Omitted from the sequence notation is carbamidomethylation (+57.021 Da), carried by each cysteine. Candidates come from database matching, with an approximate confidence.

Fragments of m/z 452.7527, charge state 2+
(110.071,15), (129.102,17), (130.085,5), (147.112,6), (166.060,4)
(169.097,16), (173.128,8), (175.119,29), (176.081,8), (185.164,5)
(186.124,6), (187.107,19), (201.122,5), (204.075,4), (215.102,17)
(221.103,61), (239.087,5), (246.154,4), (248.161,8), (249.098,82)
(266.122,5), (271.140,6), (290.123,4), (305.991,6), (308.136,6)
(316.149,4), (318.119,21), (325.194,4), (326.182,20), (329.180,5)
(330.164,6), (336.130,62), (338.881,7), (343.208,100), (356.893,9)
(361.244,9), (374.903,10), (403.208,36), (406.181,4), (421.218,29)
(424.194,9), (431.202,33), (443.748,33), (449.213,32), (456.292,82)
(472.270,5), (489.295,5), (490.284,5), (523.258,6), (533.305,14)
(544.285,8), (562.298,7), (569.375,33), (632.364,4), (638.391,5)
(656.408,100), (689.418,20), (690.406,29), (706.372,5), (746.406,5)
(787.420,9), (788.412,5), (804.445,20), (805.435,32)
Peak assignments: 343.208 is y3+, 656.408 is y6+, 249.098 is b2+, 456.292 is y4+, 336.130 is b3+, 221.103 is a2+, 569.375 is y5+, 443.748 is precursor-H2O++, 431.202 is b4-H2O+, 449.213 is b4+, 421.218 is a4+, 175.119 is y1+, 318.119 is b3-H2O+, 326.182 is y3-NH3+, 169.097 is int. PA, 110.071 is imm(H), 173.128 is int. SI-CO, 544.285 is b5-H2O+, 562.298 is b5+, 308.136 is a3+, 638.391 is y6-H2O+, 201.122 is int. SI, 246.154 is y2+
Candidate peptides:
#1 (pyro)-QHSILPAR, 0.99
Precursor mass error: -2.0 ppm
Share of listed intensity explained: 67%
Bond coverage: 6 of 7
Species: Homo sapiens
Order taken from the database: Q1-H2

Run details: Species sampled: Homo sapiens. The enzyme used for digestion was trypsin. Ions fragmented via HCD.